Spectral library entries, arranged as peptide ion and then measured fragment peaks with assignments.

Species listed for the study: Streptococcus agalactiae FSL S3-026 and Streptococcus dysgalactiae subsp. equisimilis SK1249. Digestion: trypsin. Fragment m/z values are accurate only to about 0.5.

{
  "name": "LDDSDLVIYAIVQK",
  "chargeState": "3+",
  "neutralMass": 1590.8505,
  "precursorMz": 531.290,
  "mz": [275.13, 352.45, 361.32, 374.21, 379.57, 380.28, 409.19, 417.87, 418.94, 436.33, 437.36, 459.31, 460.23, 467.40, 474.99, 477.29, 487.33, 488.27, 490.35, 496.48, 497.29, 500.21, 501.29, 502.29, 503.46, 504.46, 505.75, 510.51, 512.27, 513.24, 514.24, 515.19, 516.09, 517.91, 518.95, 520.10, 521.30, 522.45, 523.65, 553.42, 554.48, 558.29, 559.38, 609.92, 610.97, 659.35, 660.04, 682.13, 682.91, 684.19, 684.89, 688.36, 704.41, 721.44, 722.41, 723.48, 740.49, 758.34, 759.31, 760.39, 834.60, 835.57, 871.50, 872.41],
  "int": [0.078, 0.077, 0.398, 0.170, 0.227, 0.122, 0.085, 0.823, 0.086, 1.000, 0.118, 0.067, 0.072, 0.105, 0.066, 0.058, 0.277, 0.133, 0.104, 0.067, 0.078, 0.059, 0.073, 0.106, 0.093, 0.071, 0.087, 0.067, 0.166, 0.189, 0.095, 0.186, 0.113, 0.710, 0.218, 0.172, 0.169, 0.166, 0.145, 0.530, 0.058, 0.385, 0.098, 0.371, 0.060, 0.415, 0.249, 0.089, 0.089, 0.114, 0.059, 0.087, 0.085, 0.609, 0.232, 0.127, 0.065, 0.650, 0.276, 0.070, 0.202, 0.071, 0.302, 0.175],
  "assignment": ["y2", "", "y6 2+", "y3", "", "", "", "y7 2+", "", "b8 2+", "", "", "", "y8 2+", "", "", "y4", "", "", "", "", "", "", "", "", "", "", "", "", "", "", "", "", "b9 2+", "", "", "", "", "", "b10 2+", "", "y5", "y5 isotope", "b11 2+", "", "b12 2+ or b6", "", "", "", "", "", "", "y6-NH3", "y6", "y6 isotope", "", "", "b7", "b7 isotope", "", "y7", "y7 isotope", "b8", "b8 isotope"]
}
Confidence: high, 99%